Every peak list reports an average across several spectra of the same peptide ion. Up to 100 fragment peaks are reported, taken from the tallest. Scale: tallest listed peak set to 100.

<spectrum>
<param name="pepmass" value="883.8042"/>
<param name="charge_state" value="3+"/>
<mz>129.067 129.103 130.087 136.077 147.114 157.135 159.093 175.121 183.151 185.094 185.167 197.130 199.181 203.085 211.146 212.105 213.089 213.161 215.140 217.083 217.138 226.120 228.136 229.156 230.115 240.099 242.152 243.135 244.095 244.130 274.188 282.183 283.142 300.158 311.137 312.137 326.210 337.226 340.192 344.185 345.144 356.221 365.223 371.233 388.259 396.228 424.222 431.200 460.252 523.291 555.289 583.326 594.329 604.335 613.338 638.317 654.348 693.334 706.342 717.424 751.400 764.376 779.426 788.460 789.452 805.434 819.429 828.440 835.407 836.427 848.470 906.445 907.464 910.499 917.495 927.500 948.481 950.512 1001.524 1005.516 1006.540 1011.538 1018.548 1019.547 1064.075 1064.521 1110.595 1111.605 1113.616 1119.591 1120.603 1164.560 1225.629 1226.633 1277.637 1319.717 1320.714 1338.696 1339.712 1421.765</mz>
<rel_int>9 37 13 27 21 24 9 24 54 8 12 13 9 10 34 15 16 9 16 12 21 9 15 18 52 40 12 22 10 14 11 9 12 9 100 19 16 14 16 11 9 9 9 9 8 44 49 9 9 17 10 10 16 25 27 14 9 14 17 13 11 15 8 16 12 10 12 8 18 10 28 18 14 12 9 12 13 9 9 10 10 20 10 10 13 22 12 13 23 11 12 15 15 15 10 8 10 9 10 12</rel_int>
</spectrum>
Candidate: Q(pyro)QAIVDLLLN(deam)HTSLTTEALSEQLK
Certainty: confident, 99%
Modified residues: cyclisation to pyroglutamate on Q1 and deamidation on N10; Calculated mass: 2648.3909 Da; Protein: L-fucose operon activator (fucR, P0ACK8); Position in protein: 6-29; Organism: Escherichia coli
Peak assignments:
129.103  y1-H2O
130.087  y1-NH3
147.114  y1
212.105  a2
240.099  b2
283.142  a3
311.137  b3
312.137  b3 isotope
345.144  int SEQ
371.233  y3-NH3
388.259  y3
396.228  a4
424.222  b4
523.291  b5
604.335  y5
638.317  b6
717.424  y6
751.400  b7
779.426  y14^2+
788.460  y7
789.452  y7 isotope
917.495  y8
1001.524  y9-NH3
1006.540  y18^2+
1018.548  y9
1019.547  y9 isotope
1064.075  y19^2+
1113.616  y20^2+
1119.591  y10
1120.603  y10 isotope
1319.717  y12
1320.714  y12 isotope

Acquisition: Taxonomy: Escherichia coli. Fragmented by HCD.